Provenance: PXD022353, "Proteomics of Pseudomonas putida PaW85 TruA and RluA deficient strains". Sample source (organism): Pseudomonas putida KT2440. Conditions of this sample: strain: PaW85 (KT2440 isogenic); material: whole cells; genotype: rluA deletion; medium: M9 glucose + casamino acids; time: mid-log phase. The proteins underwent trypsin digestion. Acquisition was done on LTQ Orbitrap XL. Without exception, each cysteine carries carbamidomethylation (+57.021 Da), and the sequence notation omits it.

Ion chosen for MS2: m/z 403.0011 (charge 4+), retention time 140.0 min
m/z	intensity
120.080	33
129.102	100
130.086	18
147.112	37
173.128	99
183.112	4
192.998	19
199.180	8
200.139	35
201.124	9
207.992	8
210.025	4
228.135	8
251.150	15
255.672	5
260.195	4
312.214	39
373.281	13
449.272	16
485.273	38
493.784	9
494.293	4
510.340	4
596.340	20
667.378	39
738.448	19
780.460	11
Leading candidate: SLKKGPFIDLHLLK 0.99
Modifications: none | Monoisotopic mass: 1607.9763 Da | Precursor mass error: -0.6 ppm | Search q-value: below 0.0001 | Species: Pseudomonas putida | Order taken from the database: S1-L2, K3-I8
Peak assignments: y1 = 147.112 | y2 = 260.195 | y3 = 373.281 | y4 = 510.340 | y4²⁺ = 255.672 | y5²⁺ = 312.214 | y6 = 738.448 | b2 = 201.124 | b9²⁺ = 493.784 | y1-H2O = 129.102 | y1-NH3 = 130.086 | b2-H2O = 183.112 | b9-NH3²⁺ = 485.273 | a2 = 173.128 | int(LH) = 251.150 | immonium F = 120.080